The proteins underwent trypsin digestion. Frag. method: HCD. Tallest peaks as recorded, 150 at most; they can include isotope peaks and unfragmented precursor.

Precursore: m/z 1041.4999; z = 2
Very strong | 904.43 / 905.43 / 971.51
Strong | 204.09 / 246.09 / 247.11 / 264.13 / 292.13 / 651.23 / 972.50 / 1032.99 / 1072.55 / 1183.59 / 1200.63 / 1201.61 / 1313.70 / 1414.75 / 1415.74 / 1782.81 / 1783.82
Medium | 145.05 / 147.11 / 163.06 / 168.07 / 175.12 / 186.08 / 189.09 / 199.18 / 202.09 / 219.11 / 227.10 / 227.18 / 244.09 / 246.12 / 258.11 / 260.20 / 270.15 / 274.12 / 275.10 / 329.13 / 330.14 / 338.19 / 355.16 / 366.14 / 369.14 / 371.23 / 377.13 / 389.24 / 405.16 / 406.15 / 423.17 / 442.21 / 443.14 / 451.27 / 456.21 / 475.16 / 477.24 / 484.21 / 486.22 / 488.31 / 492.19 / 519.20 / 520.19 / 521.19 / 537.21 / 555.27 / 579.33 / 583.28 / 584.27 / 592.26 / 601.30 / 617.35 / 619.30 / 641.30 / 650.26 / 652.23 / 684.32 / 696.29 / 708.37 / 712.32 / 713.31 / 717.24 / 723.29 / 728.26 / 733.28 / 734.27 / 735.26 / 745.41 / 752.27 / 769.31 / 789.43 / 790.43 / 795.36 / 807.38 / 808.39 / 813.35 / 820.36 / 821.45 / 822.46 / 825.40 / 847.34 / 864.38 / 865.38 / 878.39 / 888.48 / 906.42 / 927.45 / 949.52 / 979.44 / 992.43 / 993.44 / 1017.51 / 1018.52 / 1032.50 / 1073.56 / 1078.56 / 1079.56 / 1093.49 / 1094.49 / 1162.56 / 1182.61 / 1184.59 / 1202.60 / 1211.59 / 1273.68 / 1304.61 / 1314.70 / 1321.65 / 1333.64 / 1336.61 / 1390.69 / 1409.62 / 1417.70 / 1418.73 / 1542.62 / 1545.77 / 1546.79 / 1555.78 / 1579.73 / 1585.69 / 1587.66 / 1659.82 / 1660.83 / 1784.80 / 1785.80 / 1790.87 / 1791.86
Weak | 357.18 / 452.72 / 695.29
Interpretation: QYMNMTIQTPEQEVELK [0.99]
Chemical formula: C89H144N22O31S2
Precursor mass error: +2.1 ppm
Bond coverage: 14 of 16
Residues whose order the peaks leave open: Q1-Y2, P10-E11
Annotated peaks: y1 = 147.11, PE internal = 227.10, MN internal = 246.09, EQ internal = 258.11, y2 = 260.20, a2 = 264.13, b2-H2O = 274.12, b2-NH3 = 275.10, b2 = 292.13, PEQ internal = 355.16, QEV internal = 357.18, y3-H2O = 371.23, MNM internal = 377.13, y3 = 389.24, b3-H2O = 405.16, b3-NH3 = 406.15, b3 = 423.17, QTPE internal = 456.21, y8-H2O++ = 477.24, PEQE internal = 484.21, EQEV internal = 486.22, y4 = 488.31, b4-H2O = 519.20, b4-NH3 = 520.19, b4-NH3 isotope = 521.19, b4 = 537.21, PEQEV internal = 583.28, y5 = 617.35, b5-NH3 = 651.23, b5-NH3 isotope = 652.23, PEQEVE internal = 712.32, y6 = 745.41, b6-NH3 = 752.27, b6 = 769.31, b7-H2O = 864.38, b7-H2O isotope = 865.38, y8 = 971.51, y8 isotope = 972.50, b8-H2O = 992.43, b8-H2O isotope = 993.44, prec-H2O++ = 1032.50, prec-NH3++ = 1032.99, y9 = 1072.55, y9 isotope = 1073.56, b9-H2O = 1093.49, b9-H2O isotope = 1094.49, y10-H2O = 1182.61, y10-NH3 = 1183.59, y10-NH3 isotope = 1184.59, y10 = 1200.63, y11 = 1313.70, y11 isotope = 1314.70, y12 = 1414.75, y12 isotope = 1415.74, y13 = 1545.77, y14 = 1659.82, y14 isotope = 1660.83, y15 = 1790.87, y15 isotope = 1791.86